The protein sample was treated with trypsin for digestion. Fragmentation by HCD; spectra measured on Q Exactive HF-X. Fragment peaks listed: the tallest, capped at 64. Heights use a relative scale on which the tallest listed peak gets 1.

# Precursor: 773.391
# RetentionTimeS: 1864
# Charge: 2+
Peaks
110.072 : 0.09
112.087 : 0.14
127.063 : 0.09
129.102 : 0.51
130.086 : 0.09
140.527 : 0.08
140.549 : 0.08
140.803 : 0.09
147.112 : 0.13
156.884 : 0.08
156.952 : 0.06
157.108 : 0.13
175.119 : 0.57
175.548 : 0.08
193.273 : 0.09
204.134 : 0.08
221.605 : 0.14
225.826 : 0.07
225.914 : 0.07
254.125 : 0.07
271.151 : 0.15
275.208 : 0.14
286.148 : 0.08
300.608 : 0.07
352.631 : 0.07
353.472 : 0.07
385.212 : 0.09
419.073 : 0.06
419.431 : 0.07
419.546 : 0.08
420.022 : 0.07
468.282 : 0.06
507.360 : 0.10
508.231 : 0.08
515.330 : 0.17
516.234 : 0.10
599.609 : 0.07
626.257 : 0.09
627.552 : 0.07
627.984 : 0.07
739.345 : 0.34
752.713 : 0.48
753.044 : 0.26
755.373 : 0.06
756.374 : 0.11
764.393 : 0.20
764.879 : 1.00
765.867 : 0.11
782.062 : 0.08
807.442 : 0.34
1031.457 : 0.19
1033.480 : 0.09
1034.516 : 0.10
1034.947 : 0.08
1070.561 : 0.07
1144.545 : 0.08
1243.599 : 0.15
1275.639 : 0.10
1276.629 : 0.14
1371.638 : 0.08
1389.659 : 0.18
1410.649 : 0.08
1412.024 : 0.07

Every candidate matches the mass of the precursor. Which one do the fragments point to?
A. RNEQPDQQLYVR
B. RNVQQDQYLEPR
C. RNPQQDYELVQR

Answer: C, RNPQQDYELVQR. The matched b and y ions number 5 for A, 5 for B and 12 for C.

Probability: 99%
Fragment matches:
112.09  Imm-R-NH3
157.11  y1-H2O
175.12  y1
254.13  b2-NH3
271.15  b2
286.15  y2-NH3
385.21  y3-NH3
515.33  y4
516.23  b8++
739.35  b6
764.39  p-H2O++
764.88  p-NH3++
807.44  y6
1031.46  b8
1033.48  y8-NH3
1144.55  b9
1243.60  b10
1275.64  y10
1371.64  b11
1389.66  y11